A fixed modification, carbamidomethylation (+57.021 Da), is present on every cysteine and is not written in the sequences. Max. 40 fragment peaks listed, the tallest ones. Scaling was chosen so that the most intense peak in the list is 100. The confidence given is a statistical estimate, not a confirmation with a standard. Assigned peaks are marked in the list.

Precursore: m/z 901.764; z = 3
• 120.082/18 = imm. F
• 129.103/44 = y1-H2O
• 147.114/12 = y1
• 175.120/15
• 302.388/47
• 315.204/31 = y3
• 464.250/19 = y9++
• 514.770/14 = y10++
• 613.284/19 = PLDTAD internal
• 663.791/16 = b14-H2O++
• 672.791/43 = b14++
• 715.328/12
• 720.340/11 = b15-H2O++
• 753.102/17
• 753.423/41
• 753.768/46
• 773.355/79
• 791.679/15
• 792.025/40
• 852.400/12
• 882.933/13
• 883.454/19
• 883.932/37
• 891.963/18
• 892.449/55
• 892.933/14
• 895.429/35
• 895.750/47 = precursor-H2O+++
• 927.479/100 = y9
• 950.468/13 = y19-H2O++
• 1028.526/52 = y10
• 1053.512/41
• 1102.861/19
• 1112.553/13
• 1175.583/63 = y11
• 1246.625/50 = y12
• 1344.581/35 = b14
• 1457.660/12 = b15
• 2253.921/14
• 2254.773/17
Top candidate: GAGEEEGRDISN(deam)GALAFTPLDTADPAK
Probability correct: 90%
Taxon: Homo sapiens
Observed mass: 2702.270 Da

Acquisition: The sample comes from Homo sapiens. Sample conditions: material: cultured breast cancer cells; fraction: 01. Proteins were cut into peptides with trypsin. Fragmentation was done with HCD.